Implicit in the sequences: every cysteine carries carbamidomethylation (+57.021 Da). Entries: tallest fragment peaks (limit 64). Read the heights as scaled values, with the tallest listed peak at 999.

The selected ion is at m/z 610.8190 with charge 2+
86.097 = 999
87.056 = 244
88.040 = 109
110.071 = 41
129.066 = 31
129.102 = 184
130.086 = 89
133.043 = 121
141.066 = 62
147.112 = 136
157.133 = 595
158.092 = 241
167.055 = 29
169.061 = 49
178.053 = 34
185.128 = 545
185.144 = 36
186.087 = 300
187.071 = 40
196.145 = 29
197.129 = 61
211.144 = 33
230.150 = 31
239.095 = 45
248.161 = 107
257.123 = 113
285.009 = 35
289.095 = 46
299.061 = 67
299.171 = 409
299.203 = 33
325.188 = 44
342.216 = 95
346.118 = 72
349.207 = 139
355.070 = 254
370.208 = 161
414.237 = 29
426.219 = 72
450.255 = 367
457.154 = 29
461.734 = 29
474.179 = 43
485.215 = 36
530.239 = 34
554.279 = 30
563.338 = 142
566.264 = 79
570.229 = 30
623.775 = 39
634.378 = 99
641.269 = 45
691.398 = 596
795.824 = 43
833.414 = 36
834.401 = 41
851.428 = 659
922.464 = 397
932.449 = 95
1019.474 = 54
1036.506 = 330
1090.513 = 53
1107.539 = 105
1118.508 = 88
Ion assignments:
  147.112 y1+ +K
  248.161 y2+ +T
  349.207 y3+ +T
  450.255 y4+ +T
  563.338 y5+ +I
  634.378 y6+ +A
  691.398 y7+ +G
  851.428 y8+ +C
  426.219 y8++
  922.464 y9+ +A
  461.734 y9++
  1036.506 y10+ +N
  1107.539 y11+ +A
  554.279 y11++
  185.128 b2+ +IA
  299.171 b3+ +N
  370.208 b4+ +A
  530.239 b5+ +C
  129.102 y1-H2O+
  130.086 y1-NH3+
  230.150 y2-H2O+
  833.414 y8-H2O+
  834.401 y8-NH3+
  1019.474 y10-NH3+
  1090.513 y11-NH3+
  570.229 b6-NH3+
  641.269 b7-NH3+
  157.133 a2+
  342.216 a4+
  129.066 int GA
  158.092 int AN-CO
  186.087 int AN
  257.123 int ANA
  289.095 int ACG
  346.118 int NAC
  86.097 immonium L/I
  87.056 immonium N
  133.043 immonium C(cam)
Interpretation: IANACGAITTTK (0.50); LANACGAITTTK (0.50)
I/L variants: identical fragment masses.

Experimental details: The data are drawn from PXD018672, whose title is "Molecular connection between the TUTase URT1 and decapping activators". Origin (species): Arabidopsis thaliana. Anti-myc or anti-GFP magnetic bead IP from flower extracts, formaldehyde crosslinking in some; trypsin digestion; nanoLC-MS/MS on Q Exactive+ or TripleTOF 5600; spectral count quantification.